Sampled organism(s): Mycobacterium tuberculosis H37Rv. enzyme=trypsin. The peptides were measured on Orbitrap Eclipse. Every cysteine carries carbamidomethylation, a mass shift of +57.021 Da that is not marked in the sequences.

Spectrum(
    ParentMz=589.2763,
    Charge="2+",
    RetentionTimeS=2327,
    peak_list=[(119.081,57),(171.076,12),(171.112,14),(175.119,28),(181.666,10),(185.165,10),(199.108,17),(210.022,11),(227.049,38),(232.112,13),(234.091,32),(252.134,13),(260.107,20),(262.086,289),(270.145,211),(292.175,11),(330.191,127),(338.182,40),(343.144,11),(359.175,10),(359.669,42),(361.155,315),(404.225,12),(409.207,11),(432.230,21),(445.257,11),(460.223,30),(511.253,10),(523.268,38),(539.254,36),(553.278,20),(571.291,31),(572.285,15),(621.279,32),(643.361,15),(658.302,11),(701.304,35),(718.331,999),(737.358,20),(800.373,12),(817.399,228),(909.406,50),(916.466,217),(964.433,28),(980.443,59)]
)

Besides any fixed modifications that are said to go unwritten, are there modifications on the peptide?
No, none.

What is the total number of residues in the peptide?
Its length is 11 residues.

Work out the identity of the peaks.
175.12 y1 +R, 404.23 y4 +GAT, 621.28 y6 +GC, 718.33 y7 +P, 359.67 y7 2+, 817.40 y8 +V, 409.21 y8 2+, 916.47 y9 +V, 262.09 b2 +TC, 361.16 b3 +V, 460.22 b4 +V, 701.30 y7-NH3, 800.37 y8-NH3, 343.14 b3-H2O, 234.09 a2, 432.23 a4, 232.11 internal CV-CO, 260.11 internal CV, 359.18 internal CVV

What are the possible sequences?
TCVVPGCGATR
Match confidence: 0.99
Probable co-eluting peptide: TPAGDAVNDYR/2 at m/z 589.78, with 199.11 b2, 270.15 b3, 338.18 y2, 737.36 y6, 909.41 y8, 980.44 y9